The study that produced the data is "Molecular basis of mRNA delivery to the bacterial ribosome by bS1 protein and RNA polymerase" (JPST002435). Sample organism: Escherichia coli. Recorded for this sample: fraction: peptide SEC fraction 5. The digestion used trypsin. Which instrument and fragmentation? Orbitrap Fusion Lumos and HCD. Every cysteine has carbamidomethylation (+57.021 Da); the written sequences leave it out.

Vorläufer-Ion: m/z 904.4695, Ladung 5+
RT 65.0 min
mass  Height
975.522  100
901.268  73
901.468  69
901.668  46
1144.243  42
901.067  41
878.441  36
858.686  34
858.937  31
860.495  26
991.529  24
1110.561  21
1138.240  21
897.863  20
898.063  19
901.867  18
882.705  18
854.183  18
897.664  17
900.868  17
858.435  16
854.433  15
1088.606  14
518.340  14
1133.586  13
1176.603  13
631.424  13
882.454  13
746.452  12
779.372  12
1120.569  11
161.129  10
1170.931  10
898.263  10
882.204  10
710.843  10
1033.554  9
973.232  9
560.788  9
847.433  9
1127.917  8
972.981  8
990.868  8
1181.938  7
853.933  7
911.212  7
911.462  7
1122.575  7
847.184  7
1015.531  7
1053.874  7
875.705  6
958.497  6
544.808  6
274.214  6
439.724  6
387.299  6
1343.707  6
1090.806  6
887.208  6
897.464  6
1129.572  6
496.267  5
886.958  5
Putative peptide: [Gln->pyro-Glu]-QVETAARYLGSALYWIAASINIKPGHDYYFYIRSVNTVGK
Confidence: 0.60
Identified fragments: {"853.93": "y14-H2O^2", "854.43": "y14-NH3^2", "860.50": "y8", "900.87": "p-H2O^5", "901.07": "p-NH3^5", "901.27": "p-NH3^5 M+1", "901.47": "p-NH3^5 M+2", "901.67": "p-NH3^5 M+3", "1015.53": "b9", "1120.57": "y29^3", "1122.58": "b21-H2O^2", "1343.71": "b13"}